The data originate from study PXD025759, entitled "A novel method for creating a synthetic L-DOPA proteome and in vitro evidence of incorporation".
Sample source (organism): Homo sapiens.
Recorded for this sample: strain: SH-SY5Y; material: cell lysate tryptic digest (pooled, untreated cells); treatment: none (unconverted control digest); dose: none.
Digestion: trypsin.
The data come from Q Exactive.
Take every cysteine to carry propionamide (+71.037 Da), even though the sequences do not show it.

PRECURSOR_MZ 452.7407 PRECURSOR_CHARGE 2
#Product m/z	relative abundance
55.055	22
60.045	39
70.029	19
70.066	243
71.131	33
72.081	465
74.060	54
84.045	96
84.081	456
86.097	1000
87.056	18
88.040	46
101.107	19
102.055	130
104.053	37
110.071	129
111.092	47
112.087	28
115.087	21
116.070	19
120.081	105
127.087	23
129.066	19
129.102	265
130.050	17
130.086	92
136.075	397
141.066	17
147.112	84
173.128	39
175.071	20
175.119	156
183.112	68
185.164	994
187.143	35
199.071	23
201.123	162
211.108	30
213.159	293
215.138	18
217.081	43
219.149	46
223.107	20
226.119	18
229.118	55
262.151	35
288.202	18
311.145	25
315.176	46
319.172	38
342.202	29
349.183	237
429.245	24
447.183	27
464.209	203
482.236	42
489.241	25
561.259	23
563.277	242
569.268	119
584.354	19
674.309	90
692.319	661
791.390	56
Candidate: LVEVDSSR
Chance of being right: 0.99
Other possibilities: n/a
Mods: none; Elemental formula: C37H65N11O15; Mass error: +0.8 ppm; Matched intensity: 64%; From protein: Lamin-B2 (LMNB2, Q03252); Position in protein: 241-248; Measured neutral mass: 903.467 Da; Order taken from the database: none
Peak identities: imm. S (60.045) | imm. V (72.081) | imm. E-H2O (84.045) | imm. L/I (86.097) | imm. D (88.040) | imm. E (102.055) | imm. R-NH3 (112.087) | int(SS) (175.071) | y1+ (175.119) | a2+ (185.164) | int(VE-CO) (201.123) | int(VE-H2O) (211.108) | b2+ (213.159) | int(VE) (229.118) | y2+ (262.151) | b3+ (342.202) | y3+ (349.183) | y4-NH3+ (447.183) | y4+ (464.209) | y5+ (563.277) | y6-H2O+ (674.309) | y6+ (692.319) | y7+ (791.390)